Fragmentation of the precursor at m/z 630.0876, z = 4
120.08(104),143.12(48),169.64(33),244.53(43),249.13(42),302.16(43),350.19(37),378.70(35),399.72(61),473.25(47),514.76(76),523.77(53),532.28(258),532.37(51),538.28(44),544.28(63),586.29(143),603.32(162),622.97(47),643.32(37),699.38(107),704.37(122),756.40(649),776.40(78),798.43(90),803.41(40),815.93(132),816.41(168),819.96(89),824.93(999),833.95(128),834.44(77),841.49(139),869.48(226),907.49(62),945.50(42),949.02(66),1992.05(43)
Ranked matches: {"ERTAGAIGIPGYRPAGVFTAGTAQR": "90%"}
Modifications: none | Formula: C110H177N35O33 | Theoretical neutral mass: 2516.3248 Da | Share of listed intensity explained: 77% | Backbone bonds with an ion: 9 of 24 | Protein: FAD-dependent oxidoreductase (CPZ25_007860, A0A4P9C973) | Protein positions: 122-146 | Protein's organism: Eubacterium maltosivorans | Observed mass: 2516.321 Da
Interpreted peaks: 532.28 = y5, 603.32 = y6, 704.37 = y7, 776.40 = y15²⁺, 824.93 = y16²⁺, 586.29 = b6, 699.38 = b7, 350.19 = b7²⁺, 756.40 = b8, 378.70 = b8²⁺, 869.48 = b9, 833.95 = b17²⁺, 907.49 = b18²⁺, 815.93 = y16-H2O²⁺, 816.41 = y16-NH3²⁺, 249.13 = b5-H2O²⁺, 841.49 = a9, 120.08 = Imm-F

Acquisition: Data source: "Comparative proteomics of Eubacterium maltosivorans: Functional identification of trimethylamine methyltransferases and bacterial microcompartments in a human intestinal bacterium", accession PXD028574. The sample was sourced from Eubacterium maltosivorans. Recorded for this sample: material: cells; medium: basal medium with 2.5 g/L peptone and 2.5 g/L yeast extract; time: late exponential phase. Digest: trypsin. Instrument: Orbitrap Exploris 480 (fragmentation by HCD).